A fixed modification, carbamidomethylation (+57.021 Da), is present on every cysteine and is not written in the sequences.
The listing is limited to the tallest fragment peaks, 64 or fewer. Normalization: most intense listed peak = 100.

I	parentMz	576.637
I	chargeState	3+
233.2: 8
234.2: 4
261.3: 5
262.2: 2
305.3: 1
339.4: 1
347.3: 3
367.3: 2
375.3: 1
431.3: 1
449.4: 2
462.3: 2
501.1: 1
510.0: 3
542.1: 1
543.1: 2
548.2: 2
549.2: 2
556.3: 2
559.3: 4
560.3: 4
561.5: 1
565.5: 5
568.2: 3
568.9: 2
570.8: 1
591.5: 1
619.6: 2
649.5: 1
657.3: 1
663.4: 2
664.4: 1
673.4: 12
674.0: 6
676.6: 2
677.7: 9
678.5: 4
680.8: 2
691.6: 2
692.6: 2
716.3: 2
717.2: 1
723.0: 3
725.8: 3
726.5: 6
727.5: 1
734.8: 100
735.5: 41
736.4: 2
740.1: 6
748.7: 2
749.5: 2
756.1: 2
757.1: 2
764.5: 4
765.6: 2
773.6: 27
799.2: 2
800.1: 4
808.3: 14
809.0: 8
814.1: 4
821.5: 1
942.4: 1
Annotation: 734.8 b13(2+) or y13(2+), 808.3 y14(2+), 677.7 b12(2+) or y12(2+), 233.2 a2, 261.3 b2, 347.3 a3
Peptide call: LFNGDTVEEIVHNLK
Est. probability: 0.98
Modifications: none
Formula: C77H122N20O25
Theoretical neutral mass: 1726.8890 Da
Intensity explained: 40%
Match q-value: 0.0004

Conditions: Taxon: Magallana gigas. Protein cleavage by trypsin. Fragment masses are of low resolution, good to about 0.5 m/z.